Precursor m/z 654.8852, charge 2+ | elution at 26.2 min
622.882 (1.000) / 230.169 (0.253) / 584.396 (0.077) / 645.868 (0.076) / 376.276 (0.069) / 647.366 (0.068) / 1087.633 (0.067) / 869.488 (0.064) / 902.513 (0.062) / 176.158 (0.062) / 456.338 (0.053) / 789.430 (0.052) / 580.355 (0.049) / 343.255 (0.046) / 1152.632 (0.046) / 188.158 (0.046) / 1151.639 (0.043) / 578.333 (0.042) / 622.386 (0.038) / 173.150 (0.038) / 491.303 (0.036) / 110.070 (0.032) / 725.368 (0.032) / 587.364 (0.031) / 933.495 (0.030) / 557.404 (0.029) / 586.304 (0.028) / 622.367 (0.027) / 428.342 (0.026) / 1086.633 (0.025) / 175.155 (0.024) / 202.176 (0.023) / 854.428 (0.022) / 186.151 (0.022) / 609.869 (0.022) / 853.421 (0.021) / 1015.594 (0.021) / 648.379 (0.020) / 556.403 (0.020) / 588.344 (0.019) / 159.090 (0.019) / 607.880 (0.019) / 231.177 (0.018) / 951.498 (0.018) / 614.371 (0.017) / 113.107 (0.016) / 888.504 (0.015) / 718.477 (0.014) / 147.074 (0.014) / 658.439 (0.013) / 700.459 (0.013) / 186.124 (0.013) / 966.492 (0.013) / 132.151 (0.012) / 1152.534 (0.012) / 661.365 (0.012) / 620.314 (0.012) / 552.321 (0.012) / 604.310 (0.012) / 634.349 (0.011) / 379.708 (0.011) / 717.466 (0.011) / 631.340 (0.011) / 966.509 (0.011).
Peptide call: (tmt)-LLQM(ox)SDK(tmt), probability 99%
PTMs: a TMT 6/10/11-plex tag on the N-terminus, oxidation on M4 and a TMT 6/10/11-plex tag on K7; Formula: C51[13C]8H103N11[15N]2O17S; Theoretical neutral mass: 1307.7525 Da; Mass error: +2.6 ppm; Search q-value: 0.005; Protein match: Proteasome subunit beta (HaLaN_22779, A0A6A0A409); Observed mass: 1307.756 Da
Peak identities: tag ion at 230.169, b1+ at 343.255, y1+ at 376.276, a2+ at 428.342, b2+ at 456.338, y2+ at 491.303, a3+ at 556.403, y3+ at 578.333, b3+ at 584.396, precursor-CH4SO++ at 622.882, precursor-H2O++ at 645.868, y4+ at 725.368, y5-CH4SO+ at 789.430, y5+ at 853.421, y5+ isotope at 854.428, b6-CH4SO+ at 869.488, y6-CH4SO+ at 902.513, b6+ at 933.495, y6+ at 966.509

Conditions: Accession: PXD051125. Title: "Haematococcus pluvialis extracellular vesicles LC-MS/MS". EVs isolated from culture medium; proteins extracted with an exosome protein kit, reduced with DTT, alkylated with iodoacetamide, trypsin digested, C18 desalted, TMT labelled, HPLC fractionated, LC-MS/MS, MaxQuant. Proteins were digested with trypsin.